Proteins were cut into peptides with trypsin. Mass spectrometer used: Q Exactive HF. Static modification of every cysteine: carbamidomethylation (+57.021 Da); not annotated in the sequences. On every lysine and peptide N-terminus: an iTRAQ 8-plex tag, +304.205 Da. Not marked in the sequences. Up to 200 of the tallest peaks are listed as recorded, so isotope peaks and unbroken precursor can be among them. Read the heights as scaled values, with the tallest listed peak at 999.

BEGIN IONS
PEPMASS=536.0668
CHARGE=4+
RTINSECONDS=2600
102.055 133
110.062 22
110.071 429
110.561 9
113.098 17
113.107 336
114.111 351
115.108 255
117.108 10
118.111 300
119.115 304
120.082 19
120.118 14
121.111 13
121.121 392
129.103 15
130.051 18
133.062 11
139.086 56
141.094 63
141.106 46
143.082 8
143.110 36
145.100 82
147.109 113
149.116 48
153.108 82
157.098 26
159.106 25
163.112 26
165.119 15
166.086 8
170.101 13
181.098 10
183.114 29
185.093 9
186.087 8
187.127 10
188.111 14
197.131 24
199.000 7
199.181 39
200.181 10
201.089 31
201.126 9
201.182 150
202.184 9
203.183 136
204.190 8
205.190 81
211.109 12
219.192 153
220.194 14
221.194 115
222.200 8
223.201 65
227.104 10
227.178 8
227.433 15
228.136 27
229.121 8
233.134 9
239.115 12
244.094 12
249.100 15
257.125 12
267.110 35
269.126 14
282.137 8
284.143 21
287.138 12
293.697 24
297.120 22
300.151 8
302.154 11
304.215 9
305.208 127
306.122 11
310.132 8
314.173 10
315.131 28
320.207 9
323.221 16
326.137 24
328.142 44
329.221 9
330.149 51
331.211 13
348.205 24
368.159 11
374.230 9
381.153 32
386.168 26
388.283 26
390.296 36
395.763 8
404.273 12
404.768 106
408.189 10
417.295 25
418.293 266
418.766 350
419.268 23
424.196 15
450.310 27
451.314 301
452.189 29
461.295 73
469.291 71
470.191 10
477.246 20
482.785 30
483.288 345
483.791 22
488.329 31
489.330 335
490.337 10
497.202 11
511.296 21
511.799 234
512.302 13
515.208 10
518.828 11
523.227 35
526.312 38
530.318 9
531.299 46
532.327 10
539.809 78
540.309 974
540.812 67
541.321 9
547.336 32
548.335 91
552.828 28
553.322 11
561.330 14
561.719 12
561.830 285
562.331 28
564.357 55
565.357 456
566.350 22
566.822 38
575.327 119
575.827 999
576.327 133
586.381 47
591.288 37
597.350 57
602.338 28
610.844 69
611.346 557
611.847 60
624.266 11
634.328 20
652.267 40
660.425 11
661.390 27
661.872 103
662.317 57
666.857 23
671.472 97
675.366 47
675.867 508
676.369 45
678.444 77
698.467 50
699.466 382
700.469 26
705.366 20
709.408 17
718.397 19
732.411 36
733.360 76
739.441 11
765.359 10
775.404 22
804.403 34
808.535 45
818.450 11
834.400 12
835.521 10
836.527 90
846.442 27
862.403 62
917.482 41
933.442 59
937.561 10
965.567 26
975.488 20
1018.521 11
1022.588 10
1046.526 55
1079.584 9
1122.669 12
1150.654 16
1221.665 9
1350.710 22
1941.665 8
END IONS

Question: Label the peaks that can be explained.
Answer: Imm-E = 102.055; Imm-H = 110.071; tag reporter = 113.107; tag reporter = 114.111; tag reporter = 115.108; tag reporter = 117.108; tag reporter = 118.111; tag reporter = 119.115; tag reporter = 120.118; tag reporter = 121.111; tag reporter = 121.121; AA internal = 143.082; GGA internal = 186.087; HE-CO internal = 239.115; EGG internal = 244.094; GGAA internal = 257.125; HE internal = 267.110; EGGA internal = 315.131; y3-NH3++ = 331.211; HEGG internal = 381.153; a1 = 390.296; b1 = 418.293; b5++ = 418.766; b5++ isotope = 419.268; y1 = 451.314; PLHE internal = 477.246; b6++ = 483.288; b6++ isotope = 483.791; b2 = 489.330; b2 isotope = 490.337; b7++ = 511.799; b7++ isotope = 512.302; b8-H2O++ = 531.299; b8++ = 540.309; b8++ isotope = 540.812; y2-NH3 = 548.335; y2 = 565.357; b9-H2O++ = 566.822; y14+++ = 575.327; b9++ = 575.827; b9++ isotope = 576.327; b3 = 586.381; PLHEGG internal = 591.288; b10-H2O++ = 602.338; b10++ = 611.346; b10++ isotope = 611.847; b11-H2O++ = 666.857; a4 = 671.472; b11++ = 675.867; b11++ isotope = 676.369; y3 = 678.444; b4 = 699.466; b4 isotope = 700.469; b12++ = 732.411; a5 = 808.535; y13-NH3++ = 818.450; b5 = 836.527; b6 = 965.567; b7 = 1022.588; b9 = 1150.654; b11 = 1350.710

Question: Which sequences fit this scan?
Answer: LAPLHEGGAAELLNK (almost certain, 99%)

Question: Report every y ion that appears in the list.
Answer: y1, y2, y3 and y14.